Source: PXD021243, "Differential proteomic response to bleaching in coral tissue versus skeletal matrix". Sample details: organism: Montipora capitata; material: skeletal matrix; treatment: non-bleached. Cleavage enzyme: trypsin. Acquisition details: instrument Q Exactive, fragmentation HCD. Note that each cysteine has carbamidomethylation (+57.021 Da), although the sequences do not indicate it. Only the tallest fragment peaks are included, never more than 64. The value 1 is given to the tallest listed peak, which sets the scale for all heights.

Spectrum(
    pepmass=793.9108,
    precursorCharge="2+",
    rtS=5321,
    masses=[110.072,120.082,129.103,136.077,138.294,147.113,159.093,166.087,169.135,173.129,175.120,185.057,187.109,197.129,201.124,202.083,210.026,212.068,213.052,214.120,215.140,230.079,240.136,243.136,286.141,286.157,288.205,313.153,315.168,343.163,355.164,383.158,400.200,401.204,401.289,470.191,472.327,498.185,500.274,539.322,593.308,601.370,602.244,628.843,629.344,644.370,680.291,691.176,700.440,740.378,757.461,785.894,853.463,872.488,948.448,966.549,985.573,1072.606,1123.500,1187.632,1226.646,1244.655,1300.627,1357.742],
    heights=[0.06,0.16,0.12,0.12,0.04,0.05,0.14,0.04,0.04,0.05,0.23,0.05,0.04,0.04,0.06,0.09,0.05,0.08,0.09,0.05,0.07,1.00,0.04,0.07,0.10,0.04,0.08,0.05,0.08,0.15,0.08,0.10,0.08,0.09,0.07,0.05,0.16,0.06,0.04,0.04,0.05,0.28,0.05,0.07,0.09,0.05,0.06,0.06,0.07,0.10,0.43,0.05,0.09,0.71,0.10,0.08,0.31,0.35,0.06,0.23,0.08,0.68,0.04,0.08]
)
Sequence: DNLGDSLDGVEALIR - secure, 99%
PTMs: none | Formula: C66H111N19O26 | Precursor mass error: +7.7 ppm | Explained intensity: 69% | Bonds covered: 13 of 14 | Neutral mass: 1585.807 Da | Cleavage: one end was not made by the enzyme
Fragment annotation:
- y1+ +R, 175.120
- y2+ +I, 288.205
- y3+ +L, 401.289
- y4+ +A, 472.327
- y5+ +E, 601.370
- y6+ +V, 700.440
- y7+ +G, 757.461
- y8+ +D, 872.488
- y9+ +L, 985.573
- y10+ +S, 1072.606
- y11+ +D, 1187.632
- y12+ +G, 1244.655
- y13+ +L, 1357.742
- b2+ +DN, 230.079
- b3+ +L, 343.163
- b6+ +GDS, 602.244
- y12-H2O+, 1226.646
- b2-H2O+, 212.068
- b2-NH3+, 213.052
- b4-NH3+, 383.158
- b5-NH3+, 498.185
- a2+, 202.083
- a3+, 315.168
- internal-SL-CO, 173.129
- internal-SL, 201.124
- internal-LGD, 286.141